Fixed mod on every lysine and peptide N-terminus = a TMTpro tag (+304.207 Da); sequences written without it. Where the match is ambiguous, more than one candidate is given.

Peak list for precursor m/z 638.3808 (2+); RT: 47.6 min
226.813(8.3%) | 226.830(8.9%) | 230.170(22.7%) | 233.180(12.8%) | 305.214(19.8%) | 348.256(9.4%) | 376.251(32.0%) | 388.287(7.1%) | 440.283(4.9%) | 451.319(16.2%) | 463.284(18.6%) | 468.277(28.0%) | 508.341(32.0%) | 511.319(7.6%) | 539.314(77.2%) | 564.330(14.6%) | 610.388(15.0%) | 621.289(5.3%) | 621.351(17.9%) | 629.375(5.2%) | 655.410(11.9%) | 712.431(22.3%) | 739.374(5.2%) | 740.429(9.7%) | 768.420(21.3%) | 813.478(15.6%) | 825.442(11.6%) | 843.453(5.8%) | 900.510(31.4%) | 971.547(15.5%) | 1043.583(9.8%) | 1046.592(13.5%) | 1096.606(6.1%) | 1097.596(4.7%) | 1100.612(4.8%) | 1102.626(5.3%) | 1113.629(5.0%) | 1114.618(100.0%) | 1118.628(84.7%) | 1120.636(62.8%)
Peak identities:
y1+ 451.319
y2+ 508.341
y3+ 655.410
y4+ 712.431
y5+ 813.478
y6+ 900.510
b1+ 376.251
b2+ 463.284
b3+ 564.330
b4+ 621.351
b5+ 768.420
b6+ 825.442
a1+ 348.256
a5+ 740.429
p-H2O++ 629.375
intact tag 305.214
Candidate: ASTGFGK (99%)
Chemical formula: C45[13C]14H96N10[15N]4O16; Monoisotopic mass: 1274.7480 Da; Precursor error: -0.7 ppm; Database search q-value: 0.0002; Protein match: Dipeptidyl anminopeptidase (Bd2519, Q6MK90); Location: 446-452; Organism: Bdellovibrio bacteriovorus; Precursor neutral mass: 1274.747 Da; Order not shown by the fragments: none

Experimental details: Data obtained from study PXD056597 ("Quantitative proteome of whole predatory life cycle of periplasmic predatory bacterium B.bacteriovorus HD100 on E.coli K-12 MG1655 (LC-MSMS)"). Biological source: Bdellovibrio bacteriovorus HD100. Sample conditions: strain: HD100 and K-12 MG1655; material: cell pellet; genotype: wild type; medium: Ca/HEPES buffer. Protease: trypsin. The instrument in this experiment was Orbitrap Fusion Lumos.